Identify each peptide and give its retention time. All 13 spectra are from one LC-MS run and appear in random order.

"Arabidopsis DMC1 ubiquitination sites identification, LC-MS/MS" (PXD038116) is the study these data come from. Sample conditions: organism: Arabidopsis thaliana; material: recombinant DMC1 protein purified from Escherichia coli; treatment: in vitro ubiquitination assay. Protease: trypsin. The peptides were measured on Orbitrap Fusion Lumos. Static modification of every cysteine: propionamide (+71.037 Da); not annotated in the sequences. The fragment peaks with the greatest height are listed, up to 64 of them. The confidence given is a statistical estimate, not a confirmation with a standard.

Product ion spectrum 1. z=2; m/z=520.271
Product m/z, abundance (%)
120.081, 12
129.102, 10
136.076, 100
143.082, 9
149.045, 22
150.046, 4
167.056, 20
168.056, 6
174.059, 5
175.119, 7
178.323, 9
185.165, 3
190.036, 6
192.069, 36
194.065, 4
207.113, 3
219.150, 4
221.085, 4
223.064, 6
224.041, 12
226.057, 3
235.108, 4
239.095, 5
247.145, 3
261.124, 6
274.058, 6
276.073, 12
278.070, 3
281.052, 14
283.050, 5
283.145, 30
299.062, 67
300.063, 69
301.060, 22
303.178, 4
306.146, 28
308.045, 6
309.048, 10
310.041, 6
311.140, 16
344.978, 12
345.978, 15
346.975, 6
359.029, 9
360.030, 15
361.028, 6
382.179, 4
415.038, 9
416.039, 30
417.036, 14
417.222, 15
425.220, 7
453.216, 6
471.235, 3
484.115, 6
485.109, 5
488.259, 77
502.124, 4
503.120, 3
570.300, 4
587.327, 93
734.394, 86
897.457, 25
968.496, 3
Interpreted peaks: 175.119 y1 | 303.178 y3 | 417.222 y4 | 488.259 y5 | 587.327 y6 | 734.394 y7 | 897.457 y8 | 968.496 y9 | 143.082 b2 | 306.146 b3 | 453.216 b4 | 471.235 y5-NH3 | 570.300 y6-NH3 | 425.220 a4 | 207.113 internal-AY-CO | 219.150 internal-FV-CO | 235.108 internal-AY | 247.145 internal-FV | 283.145 internal-YF-CO | 311.140 internal-YF | 382.179 internal-AYF | 120.081 imm. F | 136.076 imm. Y
Candidate: AAYFVANGAR (very high)
Eluted at 32.0 min

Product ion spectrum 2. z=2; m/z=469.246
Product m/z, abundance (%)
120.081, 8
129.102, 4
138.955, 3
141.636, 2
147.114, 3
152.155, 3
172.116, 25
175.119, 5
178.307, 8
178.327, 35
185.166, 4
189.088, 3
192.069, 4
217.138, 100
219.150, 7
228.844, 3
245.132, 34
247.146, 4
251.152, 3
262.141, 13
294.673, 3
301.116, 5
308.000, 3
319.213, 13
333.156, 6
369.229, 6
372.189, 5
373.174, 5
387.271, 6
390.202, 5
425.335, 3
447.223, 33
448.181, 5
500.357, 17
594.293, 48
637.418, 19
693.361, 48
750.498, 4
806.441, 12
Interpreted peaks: 147.114 y1 | 262.141 y2 | 390.202 y3 | 447.223 y4 | 594.293 y5 | 693.361 y6 | 806.441 y7 | 245.132 b2 | 129.102 y1-H2O | 372.189 y3-H2O | 373.174 y3-NH3 | 217.138 a2 | 219.150 internal-VF-CO | 247.146 internal-VF | 301.116 internal-GQD | 333.156 internal-FGQ | 120.081 imm. F
Candidate: MLVFGQDK (very high)
Eluted at 40.8 min

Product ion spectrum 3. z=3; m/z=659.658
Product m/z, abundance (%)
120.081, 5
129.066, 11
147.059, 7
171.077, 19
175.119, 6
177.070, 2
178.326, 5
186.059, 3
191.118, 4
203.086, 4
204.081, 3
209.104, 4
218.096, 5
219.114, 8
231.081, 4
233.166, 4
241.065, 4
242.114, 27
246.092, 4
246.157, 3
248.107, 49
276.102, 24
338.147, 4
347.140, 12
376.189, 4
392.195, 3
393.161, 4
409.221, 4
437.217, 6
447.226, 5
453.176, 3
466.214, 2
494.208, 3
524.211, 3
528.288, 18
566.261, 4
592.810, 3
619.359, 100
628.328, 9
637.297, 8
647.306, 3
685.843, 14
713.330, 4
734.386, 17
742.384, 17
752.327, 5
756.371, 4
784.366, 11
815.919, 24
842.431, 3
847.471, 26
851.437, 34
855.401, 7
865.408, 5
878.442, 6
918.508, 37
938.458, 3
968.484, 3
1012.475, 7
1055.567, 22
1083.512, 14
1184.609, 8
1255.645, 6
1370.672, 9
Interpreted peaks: 175.119 y1 | 246.157 y2 | 409.221 y3 | 619.359 y5 | 734.386 y6 | 847.471 y7 | 918.508 y8 | 1055.567 y9 | 528.288 y9++ | 1184.609 y10 | 592.810 y10++ | 1255.645 y11 | 628.328 y11++ | 1370.672 y12 | 685.843 y12++ | 742.384 y13++ | 815.919 y14++ | 851.437 y15++ | 938.458 y16++ | 276.102 b2 | 347.140 b3 | 494.208 b4 | 392.195 y3-NH3 | 842.431 y15-H2O++ | 248.107 a2 | 466.214 a4 | 191.118 internal-AF-CO | 209.104 internal-HA | 218.096 internal-CA-CO | 219.114 internal-AF | 246.092 internal-CA | 338.147 internal-AEH | 376.189 internal-FID | 393.161 internal-CAF | 437.217 internal-HALD | 447.226 internal-AFID | 453.176 internal-DAEH | 120.081 imm. F
Candidate: TCAFIDAEHALDPIYAR (very high)
Eluted at 56.9 min

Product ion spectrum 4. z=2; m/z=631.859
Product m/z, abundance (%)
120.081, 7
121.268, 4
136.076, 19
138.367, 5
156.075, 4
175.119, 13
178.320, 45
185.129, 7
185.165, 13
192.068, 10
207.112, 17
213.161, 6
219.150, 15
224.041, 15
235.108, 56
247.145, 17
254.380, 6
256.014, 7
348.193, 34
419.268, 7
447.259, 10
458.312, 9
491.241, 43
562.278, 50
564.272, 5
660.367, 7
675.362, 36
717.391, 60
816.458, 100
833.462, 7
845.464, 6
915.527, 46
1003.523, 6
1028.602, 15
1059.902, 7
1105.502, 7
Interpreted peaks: 175.119 y1 | 458.312 y4 | 660.367 y6 | 717.391 y7 | 816.458 y8 | 915.527 y9 | 1028.602 y10 | 235.108 b2 | 348.193 b3 | 447.259 b4 | 207.112 a2 | 419.268 a4 | 185.129 internal-AL | 185.165 internal-LV-CO | 213.161 internal-LV | 136.076 imm. Y
Candidate: YALVVGSDVLAR (very high)
Eluted at 53.3 min

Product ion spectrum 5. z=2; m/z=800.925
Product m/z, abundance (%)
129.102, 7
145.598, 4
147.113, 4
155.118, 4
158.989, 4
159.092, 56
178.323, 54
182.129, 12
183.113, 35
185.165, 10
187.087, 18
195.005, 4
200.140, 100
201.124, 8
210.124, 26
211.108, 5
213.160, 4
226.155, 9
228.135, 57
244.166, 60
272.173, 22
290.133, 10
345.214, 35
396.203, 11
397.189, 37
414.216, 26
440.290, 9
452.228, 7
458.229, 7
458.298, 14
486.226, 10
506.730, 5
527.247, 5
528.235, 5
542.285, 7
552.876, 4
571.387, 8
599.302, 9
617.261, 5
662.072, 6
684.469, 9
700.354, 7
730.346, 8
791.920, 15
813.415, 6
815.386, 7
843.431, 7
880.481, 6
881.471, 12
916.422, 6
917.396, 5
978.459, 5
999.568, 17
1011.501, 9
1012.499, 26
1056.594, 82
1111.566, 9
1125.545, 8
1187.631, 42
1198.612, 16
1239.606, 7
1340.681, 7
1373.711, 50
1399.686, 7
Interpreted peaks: 147.113 y1 | 244.166 y2 | 345.214 y3 | 458.298 y4 | 571.387 y5 | 684.469 y6 | 999.568 y9 | 1056.594 y10 | 1187.631 y11 | 1373.711 y12 | 228.135 b2 | 414.216 b3 | 917.396 b8 | 129.102 y1-H2O | 226.155 y2-H2O | 440.290 y4-H2O | 210.124 b2-H2O | 211.108 b2-NH3 | 396.203 b3-H2O | 397.189 b3-NH3 | 527.247 b4-H2O | 528.235 b4-NH3 | 1125.545 b10-H2O | 1239.606 b11-NH3 | 1340.681 b12-NH3 | 200.140 a2 | 791.920 p-H2O++ | 159.092 imm. W
Candidate: QVWMGGEELILTPK (very high)
Eluted at 58.8 min

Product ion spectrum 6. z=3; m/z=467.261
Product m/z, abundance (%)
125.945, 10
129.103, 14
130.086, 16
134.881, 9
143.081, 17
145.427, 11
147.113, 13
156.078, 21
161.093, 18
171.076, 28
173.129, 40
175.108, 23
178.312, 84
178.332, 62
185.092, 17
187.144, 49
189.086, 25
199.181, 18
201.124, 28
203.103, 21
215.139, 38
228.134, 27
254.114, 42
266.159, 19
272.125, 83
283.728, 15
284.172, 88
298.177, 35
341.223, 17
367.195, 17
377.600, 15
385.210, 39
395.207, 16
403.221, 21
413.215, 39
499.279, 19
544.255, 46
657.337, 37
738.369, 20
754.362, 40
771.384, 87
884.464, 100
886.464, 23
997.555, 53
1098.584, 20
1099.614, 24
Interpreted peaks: 147.113 y1 | 284.172 y2 | 413.215 y3 | 544.255 y4 | 657.337 y5 | 771.384 y6 | 884.464 y7 | 997.555 y8 | 499.279 y8++ | 201.124 b2 | 403.221 b4 | 129.103 y1-H2O | 130.086 y1-NH3 | 266.159 y2-H2O | 395.207 y3-H2O | 754.362 y6-NH3 | 385.210 b4-H2O | 173.129 a2 | 161.093 internal-ST-CO | 171.076 internal-ST-H2O | 175.108 internal-TT-CO | 185.092 internal-TT-H2O | 187.144 internal-TL-CO | 189.086 internal-ST | 203.103 internal-TT | 215.139 internal-TL | 228.134 internal-LN
Candidate: ISTTLLNLMEHK (very high)
Eluted at 54.4 min

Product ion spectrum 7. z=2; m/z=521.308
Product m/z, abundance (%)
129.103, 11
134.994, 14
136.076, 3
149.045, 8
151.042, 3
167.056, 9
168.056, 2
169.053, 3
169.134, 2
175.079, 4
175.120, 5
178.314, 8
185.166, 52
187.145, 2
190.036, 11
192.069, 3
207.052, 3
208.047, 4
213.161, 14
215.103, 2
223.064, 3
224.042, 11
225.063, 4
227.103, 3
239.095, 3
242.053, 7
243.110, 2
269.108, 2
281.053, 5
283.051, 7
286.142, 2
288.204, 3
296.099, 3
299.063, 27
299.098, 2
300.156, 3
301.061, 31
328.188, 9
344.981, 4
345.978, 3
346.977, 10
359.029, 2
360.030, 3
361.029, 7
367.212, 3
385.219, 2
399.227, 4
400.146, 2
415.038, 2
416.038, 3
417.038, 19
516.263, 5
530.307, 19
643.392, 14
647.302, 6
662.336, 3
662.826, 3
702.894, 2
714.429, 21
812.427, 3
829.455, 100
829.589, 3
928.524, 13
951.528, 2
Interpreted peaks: 175.120 y1 | 288.204 y2 | 530.307 y4 | 643.392 y5 | 714.429 y6 | 829.455 y7 | 928.524 y8 | 213.161 b2 | 328.188 b3 | 399.227 b4 | 812.427 y7-NH3 | 185.166 a2 | 215.103 internal-VD | 243.110 internal-NQ | 286.142 internal-VDA | 300.156 internal-DAI
Candidate: LVDAINQLR (very high)
Eluted at 41.6 min

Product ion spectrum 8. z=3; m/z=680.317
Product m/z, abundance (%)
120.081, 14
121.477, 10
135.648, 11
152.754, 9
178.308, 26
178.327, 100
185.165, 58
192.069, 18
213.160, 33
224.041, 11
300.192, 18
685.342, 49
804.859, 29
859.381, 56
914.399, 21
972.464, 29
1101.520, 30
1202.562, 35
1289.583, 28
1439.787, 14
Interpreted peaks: 685.342 y7 | 859.381 y8 | 972.464 y9 | 1101.520 y10 | 1202.562 y11 | 1289.583 y12 | 804.859 y15++ | 213.160 b2 | 300.192 b3 | 185.165 a2 | 120.081 imm. F
Candidate: VLSMGDFSTELCGGTHASR (very high)
Eluted at 51.0 min

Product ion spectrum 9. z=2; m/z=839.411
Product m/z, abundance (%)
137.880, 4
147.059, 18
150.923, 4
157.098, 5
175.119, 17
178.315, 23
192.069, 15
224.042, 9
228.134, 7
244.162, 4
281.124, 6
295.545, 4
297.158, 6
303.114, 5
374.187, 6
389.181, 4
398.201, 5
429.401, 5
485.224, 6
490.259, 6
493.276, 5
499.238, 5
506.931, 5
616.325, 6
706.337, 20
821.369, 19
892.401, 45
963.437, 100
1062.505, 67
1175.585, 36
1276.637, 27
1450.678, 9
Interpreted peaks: 175.119 y1 | 490.259 y4 | 706.337 y6 | 821.369 y7 | 892.401 y8 | 963.437 y9 | 1062.505 y10 | 1175.585 y11 | 1276.637 y12 | 1450.678 y13 | 157.098 b2 | 228.134 b3 | 303.114 internal-GAC
Candidate: VGACTLVAADSETVDR (very high)
Eluted at 40.0 min

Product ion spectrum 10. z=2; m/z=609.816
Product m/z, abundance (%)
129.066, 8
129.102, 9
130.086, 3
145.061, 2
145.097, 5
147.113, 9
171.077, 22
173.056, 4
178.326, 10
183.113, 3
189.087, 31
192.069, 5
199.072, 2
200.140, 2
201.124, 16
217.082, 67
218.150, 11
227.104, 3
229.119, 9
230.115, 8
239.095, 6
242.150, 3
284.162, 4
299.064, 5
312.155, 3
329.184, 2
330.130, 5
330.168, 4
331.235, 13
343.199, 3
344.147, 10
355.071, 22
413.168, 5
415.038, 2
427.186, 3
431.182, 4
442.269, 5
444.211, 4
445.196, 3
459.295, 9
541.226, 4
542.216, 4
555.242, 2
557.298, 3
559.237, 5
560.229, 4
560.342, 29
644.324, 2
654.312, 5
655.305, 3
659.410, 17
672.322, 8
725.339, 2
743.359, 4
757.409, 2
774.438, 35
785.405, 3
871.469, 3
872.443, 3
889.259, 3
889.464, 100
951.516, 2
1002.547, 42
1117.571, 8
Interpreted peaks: 147.113 y1 | 218.150 y2 | 331.235 y3 | 459.295 y4 | 560.342 y5 | 659.410 y6 | 774.438 y7 | 889.464 y8 | 1002.547 y9 | 1117.571 y10 | 217.082 b2 | 330.168 b3 | 445.196 b4 | 129.102 y1-H2O | 130.086 y1-NH3 | 200.140 y2-H2O | 201.124 y2-NH3 | 442.269 y4-NH3 | 757.409 y7-NH3 | 872.443 y8-NH3 | 199.072 b2-H2O | 312.155 b3-H2O | 427.186 b4-H2O | 542.216 b5-H2O | 189.087 a2 | 229.119 internal-DI | 230.115 internal-TQ | 242.150 internal-QL | 329.184 internal-VTQ | 330.130 internal-DDV | 343.199 internal-TQL | 344.147 internal-DID | 431.182 internal-DDVT | 444.211 internal-DVTQ
Candidate: TDIDDVTQLAK (very high)
Eluted at 43.8 min

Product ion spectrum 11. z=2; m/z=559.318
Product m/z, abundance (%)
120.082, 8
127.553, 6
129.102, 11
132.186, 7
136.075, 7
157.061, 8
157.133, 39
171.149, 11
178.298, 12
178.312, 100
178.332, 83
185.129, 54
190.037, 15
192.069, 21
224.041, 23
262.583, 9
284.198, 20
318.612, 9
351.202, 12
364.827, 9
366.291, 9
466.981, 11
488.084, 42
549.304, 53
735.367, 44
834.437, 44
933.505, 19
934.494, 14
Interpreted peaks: 351.202 y3 | 549.304 y5 | 735.367 y7 | 834.437 y8 | 933.505 y9 | 185.129 b2 | 284.198 b3 | 129.102 y1-H2O | 157.133 a2 | 120.082 imm. F
Candidate: ALVVGEPTFGK (very high)
Eluted at 45.4 min

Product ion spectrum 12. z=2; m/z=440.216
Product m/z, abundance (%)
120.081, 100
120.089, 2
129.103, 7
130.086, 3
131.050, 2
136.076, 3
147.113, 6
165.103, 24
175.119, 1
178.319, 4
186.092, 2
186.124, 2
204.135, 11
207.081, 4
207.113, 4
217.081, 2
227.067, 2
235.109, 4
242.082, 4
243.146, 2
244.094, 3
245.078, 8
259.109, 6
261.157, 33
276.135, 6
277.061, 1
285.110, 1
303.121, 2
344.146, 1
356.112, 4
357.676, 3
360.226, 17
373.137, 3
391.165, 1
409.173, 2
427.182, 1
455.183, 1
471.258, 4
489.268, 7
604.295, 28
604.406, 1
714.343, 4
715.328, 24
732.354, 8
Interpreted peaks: 147.113 y1 | 204.135 y2 | 261.157 y3 | 360.226 y4 | 489.268 y5 | 604.295 y6 | 732.354 y7 | 276.135 b2 | 391.165 b3 | 129.103 y1-H2O | 130.086 y1-NH3 | 186.124 y2-H2O | 243.146 y3-H2O | 471.258 y5-H2O | 714.343 y7-H2O | 715.328 y7-NH3 | 357.676 y7-H2O++ | 259.109 b2-NH3 | 217.081 internal-DE-CO | 227.067 internal-DE-H2O | 244.094 internal-QD | 245.078 internal-DE | 344.146 internal-DEV | 373.137 internal-QDE | 120.081 imm. F
Candidate: FQDEVGGK (very high)
Eluted at 19.6 min

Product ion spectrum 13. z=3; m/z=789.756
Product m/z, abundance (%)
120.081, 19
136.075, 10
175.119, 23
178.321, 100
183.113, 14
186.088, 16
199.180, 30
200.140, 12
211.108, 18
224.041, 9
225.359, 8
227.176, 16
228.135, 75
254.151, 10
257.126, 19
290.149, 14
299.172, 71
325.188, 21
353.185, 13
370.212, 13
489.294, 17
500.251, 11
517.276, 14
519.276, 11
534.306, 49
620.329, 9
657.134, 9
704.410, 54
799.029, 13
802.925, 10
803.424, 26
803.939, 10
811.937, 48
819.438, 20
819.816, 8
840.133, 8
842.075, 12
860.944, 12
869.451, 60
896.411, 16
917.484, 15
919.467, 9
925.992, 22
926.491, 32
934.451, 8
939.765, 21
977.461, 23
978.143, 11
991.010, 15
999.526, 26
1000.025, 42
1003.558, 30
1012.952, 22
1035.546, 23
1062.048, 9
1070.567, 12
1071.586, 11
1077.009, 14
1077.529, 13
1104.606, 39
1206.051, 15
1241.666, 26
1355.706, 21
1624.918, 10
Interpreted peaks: 175.119 y1 | 534.306 y4 | 704.410 y6 | 819.438 y7 | 1003.558 y9 | 1104.606 y10 | 1241.666 y11 | 1355.706 y12 | 811.937 y15++ | 869.451 y16++ | 925.992 y17++ | 999.526 y18++ | 1070.567 y20++ | 228.135 b2 | 299.172 b3 | 370.212 b4 | 517.276 b5 | 860.944 b17++ | 917.484 b18++ | 802.925 y15-H2O++ | 803.424 y15-NH3++ | 991.010 y18-NH3++ | 1062.048 y20-NH3++ | 211.108 b2-NH3 | 353.185 b4-NH3 | 500.251 b5-NH3 | 200.140 a2 | 186.088 internal-NA | 257.126 internal-NAA | 290.149 internal-AAF | 325.188 internal-PIN | 120.081 imm. F | 136.075 imm. Y | 926.491 y17++ isotope | 1000.025 y18++ isotope
Candidate: LNAAFIDGPINHTAIDGIPVYR (very high)
Eluted at 58.8 min